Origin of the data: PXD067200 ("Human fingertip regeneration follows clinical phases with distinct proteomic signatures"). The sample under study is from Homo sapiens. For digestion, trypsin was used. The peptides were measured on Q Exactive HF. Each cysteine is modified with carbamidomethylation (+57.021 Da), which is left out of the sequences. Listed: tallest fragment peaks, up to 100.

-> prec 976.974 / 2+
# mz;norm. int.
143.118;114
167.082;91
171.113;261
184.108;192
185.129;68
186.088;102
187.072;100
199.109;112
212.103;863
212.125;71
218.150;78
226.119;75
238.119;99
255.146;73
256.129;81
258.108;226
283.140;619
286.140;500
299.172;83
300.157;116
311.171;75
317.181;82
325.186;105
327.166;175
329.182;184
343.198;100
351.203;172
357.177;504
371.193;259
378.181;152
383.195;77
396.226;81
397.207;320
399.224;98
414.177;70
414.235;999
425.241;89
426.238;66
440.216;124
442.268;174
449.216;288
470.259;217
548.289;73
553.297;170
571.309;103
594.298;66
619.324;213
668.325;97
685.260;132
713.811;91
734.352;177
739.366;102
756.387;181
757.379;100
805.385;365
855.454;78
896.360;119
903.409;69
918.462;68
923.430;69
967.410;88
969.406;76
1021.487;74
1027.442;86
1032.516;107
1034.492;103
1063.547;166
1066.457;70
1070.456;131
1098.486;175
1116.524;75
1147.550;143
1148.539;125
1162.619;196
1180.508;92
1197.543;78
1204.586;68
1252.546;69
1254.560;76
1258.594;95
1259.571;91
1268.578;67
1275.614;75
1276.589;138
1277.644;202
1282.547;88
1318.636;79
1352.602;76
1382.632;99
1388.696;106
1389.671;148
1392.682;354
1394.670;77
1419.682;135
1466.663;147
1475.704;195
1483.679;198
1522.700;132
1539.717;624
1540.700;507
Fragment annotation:
y4: 414.235
b15: 1539.717
internal-PNA: 283.140
b4: 357.177
b3: 286.140
b14: 1392.682
y4-NH3: 397.207
b2: 171.113
internal-ADAL: 371.193
internal-ADA: 258.108
b5: 470.259
b13: 1277.644
y14: 1483.679
b12: 1162.619
b15-CH4SO: 1475.704
a4: 329.182
b8: 756.387
y10: 1098.486
a5: 442.268
b6-H2O: 553.297
b11: 1063.547
y14-NH3: 1466.663
y14-CH4SO: 1419.682
y3-NH3: 300.157
a2: 143.118
y10-CH4SO: 1034.492
b6: 571.309
b8-NH3: 739.366
y13: 1382.632
b7-NH3: 668.325
y9: 1027.442
y3-H2O: 299.172
y3: 317.181
y4-H2O: 396.226
y13-CH4SO: 1318.636
b9: 855.454
y11: 1197.543
y2-H2O: 185.129
y12-CH4SO: 1204.586
y12: 1268.578
Top candidate: VADALTNAVAHVDDM[+15.9949]PNAL
How sure: 0.99
PTMs: oxidation on M15
Intensity explained: 52%
Backbone bonds with an ion: 15 of 18
Protein: Hemoglobin subunit alpha (HBA1, P69905)
Position in protein: 63-81
Species: Homo sapiens
Precursor neutral mass: 1951.933 Da
Residues the ladder does not order: V1-A2, N17-L19